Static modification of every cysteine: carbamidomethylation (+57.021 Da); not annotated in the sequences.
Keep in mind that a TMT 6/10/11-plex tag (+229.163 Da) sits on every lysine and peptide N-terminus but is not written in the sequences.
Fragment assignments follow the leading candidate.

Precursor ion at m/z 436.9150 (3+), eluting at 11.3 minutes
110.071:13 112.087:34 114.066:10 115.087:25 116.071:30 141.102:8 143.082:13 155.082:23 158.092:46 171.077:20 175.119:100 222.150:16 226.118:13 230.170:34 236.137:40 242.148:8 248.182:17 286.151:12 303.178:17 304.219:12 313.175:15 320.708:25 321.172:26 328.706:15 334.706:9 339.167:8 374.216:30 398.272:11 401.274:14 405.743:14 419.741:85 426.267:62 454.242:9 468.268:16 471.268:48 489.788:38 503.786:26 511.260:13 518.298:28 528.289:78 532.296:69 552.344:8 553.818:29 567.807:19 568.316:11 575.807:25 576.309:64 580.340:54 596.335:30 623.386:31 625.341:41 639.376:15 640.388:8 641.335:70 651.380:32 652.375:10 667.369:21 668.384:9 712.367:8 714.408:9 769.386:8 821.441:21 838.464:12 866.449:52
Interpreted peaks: y1 +R (175.119); y3 +GA (303.178); y4 +A (374.216); y5 +P (471.268); y5²⁺ (236.137); y6 +G (528.289); y7 +P(+15.99) (641.335); y7²⁺ (321.172); y8 +A (712.367); y10 +PG (866.449); b2²⁺ +GR (222.150); b5²⁺ +PGA (334.706); b7²⁺ +P(+15.99)G (419.741); b8²⁺ +P (468.268); b9²⁺ +A (503.786); b10²⁺ +G (532.296); y1-NH3 (158.092); y3-NH3 (286.151); y5-NH3 (454.242); y6-NH3 (511.260); b2-NH3 (426.267); b4-NH3 (580.340); b5-NH3 (651.380); b7-NH3 (821.441); int(P(+15.99)G-CO) (143.082); int(PG) (155.082); int(P(+15.99)G) (171.077); int(PGA) (226.118); int(PGAP(+15.99)) (339.167); imm. R-NH3 (112.087); tag ion (230.170)
Leading candidate: GRPGAP(+15.99)GPAGAR, 0.90
Modifications: oxidation on P6 | Monoisotopic mass: 1307.7261 Da | Intensity explained: 63% | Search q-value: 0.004 | Protein match: Collagen alpha-1(I) chain (COL1A1, P02452) | Residues: 311-322 | Species: Homo sapiens | Measured neutral mass: 1307.723 Da

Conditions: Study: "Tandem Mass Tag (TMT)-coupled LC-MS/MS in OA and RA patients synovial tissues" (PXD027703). Sample from Homo sapiens. Quantitative proteomics comparing synovial tissue from rheumatoid arthritis and osteoarthritis patients undergoing joint replacement. Patient samples were pooled into three groups per disease, TMT-labelled, combined into one multiplex and fractionated by high pH reversed phase; each run is one fraction of the mixed sample. The sample: run type: fraction series; material: synovial tissue; mixed groups: rheumatoid arthritis pools and osteoarthritis pools; extract: high pH reversed-phase peptide fraction. Protease for the digest: trypsin. For these measurements the instrument was Q Exactive and fragmentation was done by HCD.